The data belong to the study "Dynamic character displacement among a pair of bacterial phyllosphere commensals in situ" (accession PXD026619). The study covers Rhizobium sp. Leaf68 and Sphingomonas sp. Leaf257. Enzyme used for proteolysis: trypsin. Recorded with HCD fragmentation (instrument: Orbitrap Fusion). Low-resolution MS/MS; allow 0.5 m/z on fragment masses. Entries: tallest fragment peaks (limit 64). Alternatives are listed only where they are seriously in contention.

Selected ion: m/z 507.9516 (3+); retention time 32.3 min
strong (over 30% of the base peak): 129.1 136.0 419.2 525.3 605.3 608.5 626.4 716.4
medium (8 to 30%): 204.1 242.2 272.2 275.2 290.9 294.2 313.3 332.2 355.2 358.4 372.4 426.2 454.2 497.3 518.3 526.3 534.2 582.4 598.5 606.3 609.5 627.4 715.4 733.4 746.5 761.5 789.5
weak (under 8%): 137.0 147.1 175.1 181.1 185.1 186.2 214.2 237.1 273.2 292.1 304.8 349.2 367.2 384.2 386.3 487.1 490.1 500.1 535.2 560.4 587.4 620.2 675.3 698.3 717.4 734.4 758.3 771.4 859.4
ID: RVVVATYQSVSGAGK
Conf.: near certain, 99%
Runners-up: none
Chemical formula: C66H112N20O21; Theoretical neutral mass: 1520.8311 Da; Error: +1.2 ppm; Explained intensity: 70%; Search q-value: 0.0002; Observed mass: 1520.833 Da
Ions assigned: 136.0 -> imm Y; 626.4 -> b6; 605.3 -> y7; 608.5 -> b6-18; 419.2 -> y5; 525.3 -> b5; 129.1 -> a1 or y1-18; 716.4 -> y8-17; 454.2 -> b4; 789.5 -> b7; 332.2 -> y4; 204.1 -> y2; 518.3 -> y6; 733.4 -> y8; 358.4 -> y8-18(2+); 715.4 -> y8-18; 627.4 -> b6 13C; 355.2 -> b3; 497.3 -> a5; 275.2 -> y3; 526.3 -> b5 13C; 606.3 -> y7 13C; 294.2 -> y7-18(2+); 609.5 -> b6-18 13C; 147.1 -> y1; 717.4 -> y8-17 13C; 386.3 -> b7-18(2+); 186.2 -> y2-18; 367.2 -> y8(2+); 734.4 -> y8 13C